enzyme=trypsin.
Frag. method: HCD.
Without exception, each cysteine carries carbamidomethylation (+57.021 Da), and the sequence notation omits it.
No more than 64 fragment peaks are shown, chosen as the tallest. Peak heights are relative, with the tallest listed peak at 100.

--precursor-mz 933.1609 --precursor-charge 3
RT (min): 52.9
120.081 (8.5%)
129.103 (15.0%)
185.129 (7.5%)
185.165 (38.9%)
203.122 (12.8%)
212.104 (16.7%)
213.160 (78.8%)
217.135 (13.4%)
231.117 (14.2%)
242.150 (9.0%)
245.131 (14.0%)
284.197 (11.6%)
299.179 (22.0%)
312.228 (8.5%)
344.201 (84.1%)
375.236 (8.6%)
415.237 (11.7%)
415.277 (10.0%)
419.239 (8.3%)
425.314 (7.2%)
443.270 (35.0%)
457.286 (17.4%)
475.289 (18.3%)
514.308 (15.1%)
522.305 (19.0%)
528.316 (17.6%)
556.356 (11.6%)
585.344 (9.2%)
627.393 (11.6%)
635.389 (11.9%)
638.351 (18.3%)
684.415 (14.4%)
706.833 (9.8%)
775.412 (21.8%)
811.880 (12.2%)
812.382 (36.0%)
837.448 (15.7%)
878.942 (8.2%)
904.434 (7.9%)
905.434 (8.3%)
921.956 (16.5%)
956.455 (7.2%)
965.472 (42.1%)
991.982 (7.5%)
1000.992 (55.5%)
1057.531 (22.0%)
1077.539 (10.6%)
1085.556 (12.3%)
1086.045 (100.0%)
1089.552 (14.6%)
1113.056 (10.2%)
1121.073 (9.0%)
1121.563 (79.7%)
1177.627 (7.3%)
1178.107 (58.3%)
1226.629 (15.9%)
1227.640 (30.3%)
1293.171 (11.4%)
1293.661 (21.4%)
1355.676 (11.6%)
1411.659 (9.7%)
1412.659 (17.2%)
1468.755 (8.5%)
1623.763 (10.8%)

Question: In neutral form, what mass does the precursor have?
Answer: (m/z − 1.00728) × 3 = 2796.461 Da.

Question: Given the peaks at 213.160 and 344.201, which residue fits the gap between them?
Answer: Spacing 131.041 -> methionine (M), residue mass 131.040.

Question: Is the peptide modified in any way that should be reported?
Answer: Yep: deamidation on Q16.

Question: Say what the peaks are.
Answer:
y5	475.289
y6 +Y	638.351
y7 +H	775.412
y11	1226.629
y12 +Q(deam)	1355.676
y13 +I	1468.755
y17^2	921.956
y18^2 +S	965.472
y19^2 +A	1000.992
y20^2 +L	1057.531
y21^2 +G	1086.045
y22^2 +A	1121.563
y23^2 +L	1178.107
y24^2 +V	1227.640
y25^2 +M	1293.171
b2 +VL	213.160
b3 +M	344.201
b4 +V	443.270
b5 +L	556.356
b6 +A	627.393
b7 +G	684.415
y1-H2O	129.103
y19-H2O^2	991.982
y21-NH3^2	1077.539
y22-NH3^2	1113.056
a2	185.165
a4	415.277
int(LA)	185.129
int(MV-CO)	203.122
int(MV)	231.117
int(LAG)	242.150
int(LM)	245.131
int(VLA)	284.197
int(MVLA)	415.237
int(LMVL)	457.286

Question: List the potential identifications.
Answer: VLMVLAGLASSTADIQ(deam)HNTVHYGSALK 95%

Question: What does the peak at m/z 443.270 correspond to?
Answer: The signal at m/z 443.270 corresponds to b4, namely the first 4 residues (VLMV), charge 1+.

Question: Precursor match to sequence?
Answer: Calc. m/z 933.1566, error +4.6 ppm.

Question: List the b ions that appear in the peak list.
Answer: b2, b3, b4, b5, b6 and b7.